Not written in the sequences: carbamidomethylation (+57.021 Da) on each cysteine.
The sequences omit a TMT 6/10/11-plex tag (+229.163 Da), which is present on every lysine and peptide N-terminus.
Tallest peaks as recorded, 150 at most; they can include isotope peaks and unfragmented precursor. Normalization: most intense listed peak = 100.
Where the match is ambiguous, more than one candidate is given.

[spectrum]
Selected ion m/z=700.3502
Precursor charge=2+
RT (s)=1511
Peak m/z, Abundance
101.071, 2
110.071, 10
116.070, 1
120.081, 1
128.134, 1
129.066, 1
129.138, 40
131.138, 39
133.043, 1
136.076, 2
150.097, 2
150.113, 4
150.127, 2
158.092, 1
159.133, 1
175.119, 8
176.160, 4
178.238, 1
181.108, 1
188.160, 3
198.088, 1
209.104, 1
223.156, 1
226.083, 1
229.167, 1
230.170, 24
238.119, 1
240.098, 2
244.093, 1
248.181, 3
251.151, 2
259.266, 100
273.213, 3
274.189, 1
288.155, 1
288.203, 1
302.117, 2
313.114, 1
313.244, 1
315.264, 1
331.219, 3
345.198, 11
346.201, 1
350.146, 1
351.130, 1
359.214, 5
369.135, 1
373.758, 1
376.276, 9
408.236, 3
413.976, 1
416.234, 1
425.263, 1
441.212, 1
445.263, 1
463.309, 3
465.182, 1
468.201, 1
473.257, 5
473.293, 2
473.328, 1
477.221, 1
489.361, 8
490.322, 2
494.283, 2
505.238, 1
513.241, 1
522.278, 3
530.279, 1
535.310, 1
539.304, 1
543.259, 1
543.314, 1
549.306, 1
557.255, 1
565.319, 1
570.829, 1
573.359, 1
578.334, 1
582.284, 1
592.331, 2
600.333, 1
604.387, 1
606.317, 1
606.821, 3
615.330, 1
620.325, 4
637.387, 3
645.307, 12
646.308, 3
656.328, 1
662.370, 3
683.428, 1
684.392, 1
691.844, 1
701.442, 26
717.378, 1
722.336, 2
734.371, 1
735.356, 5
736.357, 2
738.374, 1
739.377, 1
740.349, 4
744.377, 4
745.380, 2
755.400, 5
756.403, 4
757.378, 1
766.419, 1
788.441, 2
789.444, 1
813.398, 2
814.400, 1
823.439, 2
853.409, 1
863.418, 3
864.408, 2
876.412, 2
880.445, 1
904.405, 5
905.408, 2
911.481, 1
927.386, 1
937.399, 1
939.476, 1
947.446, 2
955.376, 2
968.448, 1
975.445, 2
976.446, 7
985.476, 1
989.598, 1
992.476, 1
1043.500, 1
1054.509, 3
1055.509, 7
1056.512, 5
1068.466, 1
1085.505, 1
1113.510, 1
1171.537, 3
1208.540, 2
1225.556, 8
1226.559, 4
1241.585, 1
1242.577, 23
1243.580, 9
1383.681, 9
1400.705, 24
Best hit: DANDVCAHIR, 99%
Modifications: only the fixed ones
Calculated monoisotopic mass: 1398.6877 Da
Explained intensity: 34%
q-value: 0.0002
Measured neutral mass: 1398.686 Da
Stretches of unproven order: none
Peak identities: 175.12 (y1), 288.20 (y2), 425.26 (y3), 656.33 (y5), 755.40 (y6), 1055.51 (y9), 345.20 (b1), 416.23 (b2), 530.28 (b3), 645.31 (b4), 744.38 (b5), 904.41 (b6), 975.45 (b7), 158.09 (y1-NH3), 408.24 (y3-NH3), 738.37 (y6-NH3), 876.41 (a6), 947.45 (a7), 691.84 (precursor-NH3²⁺), 110.07 (imm(H)), 133.04 (imm(C(cam))), 230.17 (intact tag), 128.13 (reporter ion), 129.14 (reporter ion), 131.14 (reporter ion), 346.20 (b1 iso1), 646.31 (b4 iso1), 739.38 (y6-NH3 iso1), 745.38 (b5 iso1), 756.40 (y6 iso1), 905.41 (b6 iso1), 1056.51 (y9 iso1)

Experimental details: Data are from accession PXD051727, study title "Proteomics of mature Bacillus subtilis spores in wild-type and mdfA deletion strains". Sample species: Bacillus subtilis PY79. The sample: strain: PY79; material: mature spores; extract: high pH reversed-phase peptide fraction; fraction: 2. Protein digestion was performed with trypsin. Mass spectrometer: Orbitrap Fusion.